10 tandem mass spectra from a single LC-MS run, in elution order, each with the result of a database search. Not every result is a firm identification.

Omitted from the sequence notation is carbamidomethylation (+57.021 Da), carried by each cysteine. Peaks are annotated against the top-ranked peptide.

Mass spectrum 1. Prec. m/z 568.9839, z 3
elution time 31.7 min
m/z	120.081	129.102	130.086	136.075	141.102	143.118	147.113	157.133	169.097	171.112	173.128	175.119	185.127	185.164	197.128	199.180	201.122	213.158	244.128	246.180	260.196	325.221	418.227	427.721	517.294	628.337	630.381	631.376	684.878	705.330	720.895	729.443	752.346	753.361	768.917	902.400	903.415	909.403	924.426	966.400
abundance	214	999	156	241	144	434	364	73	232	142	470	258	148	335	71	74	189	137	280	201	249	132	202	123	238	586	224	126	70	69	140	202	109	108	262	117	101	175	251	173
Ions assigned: y(1) = 147.113; y(2) = 246.180; y(4) = 418.227; y(5) = 517.294; y(6) = 630.381; y(7) = 729.443; b(2) 2+ = 129.102; y(1)-NH3 = 130.086
Matches:
- KKANEVASM(ox)VLVGDVK as its M+1 isotope - probable, 90%
Elemental formula: C73H130N20O24S; Calculated mass: 1702.9288 Da; Matched intensity: 29%; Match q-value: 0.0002; Observed mass: 1703.930 Da (M+1 peak)

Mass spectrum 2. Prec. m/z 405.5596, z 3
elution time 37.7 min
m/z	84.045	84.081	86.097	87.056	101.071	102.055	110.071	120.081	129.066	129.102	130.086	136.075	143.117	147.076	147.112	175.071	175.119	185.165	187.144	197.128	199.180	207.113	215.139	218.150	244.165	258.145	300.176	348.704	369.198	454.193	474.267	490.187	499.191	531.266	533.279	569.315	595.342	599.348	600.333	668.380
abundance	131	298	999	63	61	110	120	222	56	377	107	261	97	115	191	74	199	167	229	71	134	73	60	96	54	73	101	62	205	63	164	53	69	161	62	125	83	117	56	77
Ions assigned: y(1) = 175.119; y(3) = 369.198; y(5) = 569.315; y(6) = 668.380; b(2) = 175.071; a(2) = 147.076; int(SGL) = 258.145; L/I immonium = 86.097; H immonium = 110.071
Matches:
- SSSGLLVSIHGR as its M+2 isotope - uncertain, 55%
- anything else - uncertain, 45%
Observed mass: 1213.657 Da (M+2 peak)

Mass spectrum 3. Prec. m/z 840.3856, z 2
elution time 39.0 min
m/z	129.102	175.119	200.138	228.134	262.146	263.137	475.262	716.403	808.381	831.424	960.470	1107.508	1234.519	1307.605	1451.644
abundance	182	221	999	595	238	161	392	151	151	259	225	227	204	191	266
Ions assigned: y(1) = 175.119; y(4) = 475.262; y(6) = 716.403; y(7) = 831.424; y(8) = 960.470; y(9) = 1107.508; y(13) = 1451.644; b(2) = 228.134; a(2) = 200.138
Matches:
- NLGSAEM(ox)EDQINVSR as its M+1 isotope - secure, 98%
Elemental formula: C66H111N21O28S; Calculated mass: 1677.7628 Da; Matched intensity: 75%; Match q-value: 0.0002; Protein match: Venom dipeptidyl peptidase 4 (100114441, A0A7M7IVT0); Location: 615-629; Species: Nasonia vitripennis; Observed mass: 1678.757 Da (M+1 peak)

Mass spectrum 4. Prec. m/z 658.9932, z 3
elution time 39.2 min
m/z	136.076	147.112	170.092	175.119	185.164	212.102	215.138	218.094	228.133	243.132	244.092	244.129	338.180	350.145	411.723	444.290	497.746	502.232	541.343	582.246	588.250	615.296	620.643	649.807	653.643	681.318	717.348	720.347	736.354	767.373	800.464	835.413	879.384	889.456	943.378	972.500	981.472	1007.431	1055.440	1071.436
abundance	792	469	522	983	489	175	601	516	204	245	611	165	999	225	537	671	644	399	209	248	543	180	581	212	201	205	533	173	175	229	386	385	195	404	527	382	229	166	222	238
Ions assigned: y(1) = 175.119; y(4) = 444.290; y(5) = 541.343; y(8) = 800.464; y(10) = 972.500; y(14) 2+ = 717.348; y(18) 3+ = 620.643; b(2) = 244.092; b(9) 2+ = 502.232; b(11) 2+ = 588.250; b(6)-NH3 = 681.318
Matches:
- DQLGQRPADGDTGTPGLVR, carrying a sodium ion in place of a proton (+21.982 Da) at an undetermined site - uncertain, 40%
- anything else - uncertain, 60%
Observed mass: 1973.958 Da

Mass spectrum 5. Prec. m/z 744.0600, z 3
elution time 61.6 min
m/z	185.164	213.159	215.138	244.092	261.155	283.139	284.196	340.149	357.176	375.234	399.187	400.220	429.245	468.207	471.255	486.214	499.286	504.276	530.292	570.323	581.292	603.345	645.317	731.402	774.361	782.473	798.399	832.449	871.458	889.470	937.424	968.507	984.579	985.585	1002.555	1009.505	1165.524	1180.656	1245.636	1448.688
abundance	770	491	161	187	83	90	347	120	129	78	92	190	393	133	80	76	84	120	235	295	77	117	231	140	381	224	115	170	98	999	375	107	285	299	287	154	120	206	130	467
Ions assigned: y(2) = 261.155; y(4) = 429.245; y(5) = 530.292; y(6) = 645.317; y(7) = 774.361; y(8) = 937.424; y(10) = 1165.524; y(13) = 1448.688; y(19) 2+ = 1009.505; b(2) = 213.159; b(3) = 284.196; b(8) = 782.473; b(12) = 1180.656; a(2) = 185.164; int(PAN) = 283.139; int(PSVD) = 399.187; int(VGDK) = 400.220
Matches:
- VIAVGDKVPSVDLYEDTPANK - secure, 99%
Elemental formula: C99H160N24O34; Calculated mass: 2229.1529 Da; Matched intensity: 53%; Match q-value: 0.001; Protein match: Peroxiredoxin-5 (100115662, A0A7M7H9Y3); Location: 89-109; Species: Nasonia vitripennis; Observed mass: 2229.158 Da; Cleavage: one end was not made by the enzyme

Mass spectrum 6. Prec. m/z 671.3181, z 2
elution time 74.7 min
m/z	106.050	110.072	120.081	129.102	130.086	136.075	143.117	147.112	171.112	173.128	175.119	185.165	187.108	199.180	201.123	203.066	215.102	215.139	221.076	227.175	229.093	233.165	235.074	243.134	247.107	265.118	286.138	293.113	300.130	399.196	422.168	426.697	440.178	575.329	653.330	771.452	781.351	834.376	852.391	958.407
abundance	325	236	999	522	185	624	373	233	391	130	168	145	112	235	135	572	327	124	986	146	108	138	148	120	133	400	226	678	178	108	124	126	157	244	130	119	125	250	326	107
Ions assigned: y(1) = 106.050; y(2) = 221.076; b(2) = 293.113; b(3) = 440.178; b(6) = 781.351; b(7) = 852.391; y(2)-H2O = 203.066; b(3)-H2O = 422.168; b(7)-H2O = 834.376; a(2) = 265.118; int(AV-CO) = 143.117; int(AV) = 171.112; int(VD-CO) = 187.108; int(VD) = 215.102; int(NN) = 229.093; int(AVD) = 286.138; int(NNA) = 300.130; int(NNAV) = 399.196; F immonium = 120.081; Y immonium = 136.075
Matches:
- EYFINNAVAVDS - secure, 99%
Elemental formula: C60H88N14O21; Calculated mass: 1340.6248 Da; Matched intensity: 68%; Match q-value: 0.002; Observed mass: 1340.622 Da; Cleavage: one end was not made by the enzyme

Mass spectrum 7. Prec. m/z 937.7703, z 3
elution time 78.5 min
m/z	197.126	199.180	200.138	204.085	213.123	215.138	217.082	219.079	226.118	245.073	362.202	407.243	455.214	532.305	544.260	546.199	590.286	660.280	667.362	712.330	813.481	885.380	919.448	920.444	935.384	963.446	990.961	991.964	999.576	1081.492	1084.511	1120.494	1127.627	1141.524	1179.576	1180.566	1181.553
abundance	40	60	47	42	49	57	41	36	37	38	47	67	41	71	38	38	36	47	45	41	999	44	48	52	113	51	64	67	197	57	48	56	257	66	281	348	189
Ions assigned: y(3) = 362.202; y(5) = 532.305; y(8) = 813.481; y(8) 2+ = 407.243; y(10) = 999.576; y(12) = 1127.627; b(2) = 215.138; b(5) = 544.260; b(8) = 935.384; b(2)-H2O = 197.126; int(TD) = 217.082; int(M(ox)A) = 219.079
Matches:
- ITDDVDEFNADTM(ox)AEGASVPALGLTNK as its M+1 isotope - uncertain, 50%
- ITDDVDEFN(deam)ADTM(ox)AEGASVPALGLTNK - uncertain, 40%
Protein match: Elongator complex protein 2 (A0A7M7IT67); Location: 485-511; Species: Nasonia vitripennis; Observed mass: 2810.289 Da (M+1 peak)

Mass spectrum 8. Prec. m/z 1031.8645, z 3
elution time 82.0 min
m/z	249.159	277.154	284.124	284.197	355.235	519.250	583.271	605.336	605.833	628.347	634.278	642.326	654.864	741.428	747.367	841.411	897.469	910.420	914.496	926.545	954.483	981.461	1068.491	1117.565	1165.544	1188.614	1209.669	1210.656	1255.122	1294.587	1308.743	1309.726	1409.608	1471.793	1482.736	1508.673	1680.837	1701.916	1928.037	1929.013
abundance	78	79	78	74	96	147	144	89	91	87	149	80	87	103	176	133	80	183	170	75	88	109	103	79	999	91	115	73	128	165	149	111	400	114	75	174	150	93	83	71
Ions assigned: y(4) = 519.250; y(5) = 634.278; y(6) = 747.367; y(7) = 910.420; y(8) = 981.461; y(9) = 1068.491; y(10) = 1165.544; y(10) 2+ = 583.271; y(11) = 1294.587; y(12) = 1409.608; y(13) = 1508.673; b(3) = 284.197; b(4) = 355.235; b(6) = 628.347; b(7) = 741.428; b(9) = 926.545; b(12) = 1209.669; b(12) 2+ = 605.336; b(13) = 1308.743; b(13) 2+ = 654.864; b(14) = 1471.793; b(18) = 1928.037; int(YL-CO) = 249.159; int(YL) = 277.154; int(PAD) = 284.124; b(12) 2+ isotope = 605.833
Matches:
- VALALCLGKPADVYLVDEPSAYLDSEQR as its M+1 isotope - secure, 99%
Elemental formula: C137H218N34O45S; Calculated mass: 3091.5536 Da; Matched intensity: 74%; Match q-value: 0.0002; Protein match: ATP-binding cassette sub-family E member 1 (100124231, A0A7M7H9Z0); Location: 479-506; Species: Nasonia vitripennis; Observed mass: 3092.572 Da (M+1 peak)

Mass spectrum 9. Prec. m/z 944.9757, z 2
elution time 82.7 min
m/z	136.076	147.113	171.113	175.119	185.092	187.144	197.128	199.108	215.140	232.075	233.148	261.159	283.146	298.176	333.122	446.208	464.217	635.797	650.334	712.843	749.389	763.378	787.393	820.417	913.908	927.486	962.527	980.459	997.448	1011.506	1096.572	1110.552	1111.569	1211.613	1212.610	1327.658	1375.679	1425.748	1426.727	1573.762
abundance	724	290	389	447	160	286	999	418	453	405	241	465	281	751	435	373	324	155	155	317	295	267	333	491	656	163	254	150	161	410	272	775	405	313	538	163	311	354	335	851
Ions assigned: y(2) = 233.148; y(4) = 464.217; y(8) = 927.486; y(11) = 1212.610; y(12) = 1375.679; y(14) = 1573.762; y(14) 2+ = 787.393; b(2) = 215.140; b(13) = 1425.748; y(4)-H2O = 446.208; b(2)-H2O = 197.128; b(3)-H2O = 298.176; a(2) = 187.144; int(TP-CO) = 171.113; int(TP) = 199.108; int(CA) = 232.075; int(CAT) = 333.122; Y immonium = 136.076
Matches:
- LTTPTYGDLNHLVCATL - probable, 90%
Elemental formula: C83H133N21O27S; Calculated mass: 1887.9400 Da; Matched intensity: 54%; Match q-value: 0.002; Protein match: Tubulin beta chain (100114292, A0A7M7G7H9); Location: 217-233; Species: Nasonia vitripennis; Observed mass: 1887.937 Da; Cleavage: one end was not made by the enzyme

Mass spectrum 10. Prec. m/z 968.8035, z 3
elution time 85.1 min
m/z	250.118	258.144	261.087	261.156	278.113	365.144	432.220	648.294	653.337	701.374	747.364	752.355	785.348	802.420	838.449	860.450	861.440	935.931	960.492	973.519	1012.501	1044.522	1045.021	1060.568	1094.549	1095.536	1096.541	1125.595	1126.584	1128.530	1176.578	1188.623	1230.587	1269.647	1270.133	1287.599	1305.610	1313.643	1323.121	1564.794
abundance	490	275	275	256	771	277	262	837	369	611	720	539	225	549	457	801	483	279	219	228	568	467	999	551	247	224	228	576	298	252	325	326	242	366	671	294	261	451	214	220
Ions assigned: y(3) = 432.220; y(5) = 648.294; y(6) = 747.364; y(7) = 860.450; y(9) = 1060.568; y(10) = 1188.623; b(9) = 785.348; int(VTG) = 258.144
Matches:
- NDGALGGEANLDSVTGGWQSLLVSEEQR as its M+2 isotope - probable, 85%
- anything else - outside chance, 15%
Elemental formula: C121H192N36O47; Calculated mass: 2901.3741 Da; Matched intensity: 24%; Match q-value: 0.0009; Observed mass: 2903.389 Da (M+2 peak)

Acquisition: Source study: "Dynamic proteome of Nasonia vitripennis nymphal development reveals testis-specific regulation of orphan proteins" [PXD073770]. The sample was prepared from Nasonia vitripennis. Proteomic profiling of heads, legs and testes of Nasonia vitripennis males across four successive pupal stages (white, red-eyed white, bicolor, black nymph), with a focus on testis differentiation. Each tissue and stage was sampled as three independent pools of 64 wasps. The enzyme used for digestion was trypsin. Acquisition instrument: Q Exactive HF.